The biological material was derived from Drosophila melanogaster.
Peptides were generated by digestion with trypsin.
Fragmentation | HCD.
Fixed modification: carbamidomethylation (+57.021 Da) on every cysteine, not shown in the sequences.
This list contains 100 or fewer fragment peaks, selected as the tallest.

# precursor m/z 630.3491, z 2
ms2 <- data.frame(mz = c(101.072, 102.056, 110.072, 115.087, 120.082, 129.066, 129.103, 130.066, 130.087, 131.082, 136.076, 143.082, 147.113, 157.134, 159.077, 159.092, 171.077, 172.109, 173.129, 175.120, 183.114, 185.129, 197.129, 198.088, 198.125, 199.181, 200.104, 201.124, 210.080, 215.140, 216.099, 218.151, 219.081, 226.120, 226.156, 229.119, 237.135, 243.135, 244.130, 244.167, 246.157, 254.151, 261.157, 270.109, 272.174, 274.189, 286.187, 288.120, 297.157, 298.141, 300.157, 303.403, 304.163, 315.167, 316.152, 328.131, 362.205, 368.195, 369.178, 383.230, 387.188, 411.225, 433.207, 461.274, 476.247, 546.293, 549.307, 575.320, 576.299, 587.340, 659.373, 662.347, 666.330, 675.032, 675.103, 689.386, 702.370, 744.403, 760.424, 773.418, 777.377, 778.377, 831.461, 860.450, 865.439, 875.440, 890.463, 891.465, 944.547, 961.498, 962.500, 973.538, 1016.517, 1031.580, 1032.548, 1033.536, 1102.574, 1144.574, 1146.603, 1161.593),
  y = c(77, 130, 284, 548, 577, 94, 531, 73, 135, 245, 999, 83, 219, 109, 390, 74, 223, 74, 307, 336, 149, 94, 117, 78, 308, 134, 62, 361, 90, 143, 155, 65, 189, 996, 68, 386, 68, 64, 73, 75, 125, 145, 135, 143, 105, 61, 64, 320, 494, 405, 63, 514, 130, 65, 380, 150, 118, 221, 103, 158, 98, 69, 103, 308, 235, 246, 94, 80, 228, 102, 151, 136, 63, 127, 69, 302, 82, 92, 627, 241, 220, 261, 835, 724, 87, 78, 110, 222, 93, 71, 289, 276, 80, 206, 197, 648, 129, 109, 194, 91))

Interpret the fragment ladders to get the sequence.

The precursor's neutral mass is 1258.684 Da, given m/z 630.3491 and charge 2+.

y ions in order from the C-terminus, measured from water plus a proton (19.018):
y1 147.113: +128.095 = K
y ion 461.274: +314.161 = maybe K + W; order not shown
y ion 576.299: +115.025 = D
y ion 689.386: +113.087 = L/I
y ion 760.424: +71.038 = A
y ion 831.461: +71.037 = A
y ion 944.547: +113.086 = L/I
y ion 1031.580: +87.033 = S
y ion 1146.603: +115.023 = D
Subtracting the last y ion from MH+: 113.09 = L/I

Take a proton (1.007) as the start and read the b series from the N-terminus:
b2 229.119: +228.112 = maybe D + L/I, or E + V, or M + P; order not shown
b3 316.152: +87.033 = S

These singly charged ions give only part of the sequence: LDSLAALD[314.161]K. Read L as L or I.

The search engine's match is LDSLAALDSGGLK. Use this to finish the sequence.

314.161: SGGL, 314.159 by calculation
Total: 1258.677 Da calculated, 1258.684 Da from the precursor.

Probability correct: 99%
Assigned peaks:
  129.103 y1-18
  130.087 y1-17
  147.113 y1
  201.124 a2
  229.119 b2
  298.141 b3-18
  300.157 internal-ALD
  315.167 internal-SGGL
  316.152 b3
  387.188 internal-DSLA
  411.225 b4-18
  461.274 y5
  576.299 y6
  689.386 y7
  760.424 y8
  831.461 y9
  944.547 y10
  1031.580 y11
  1146.603 y12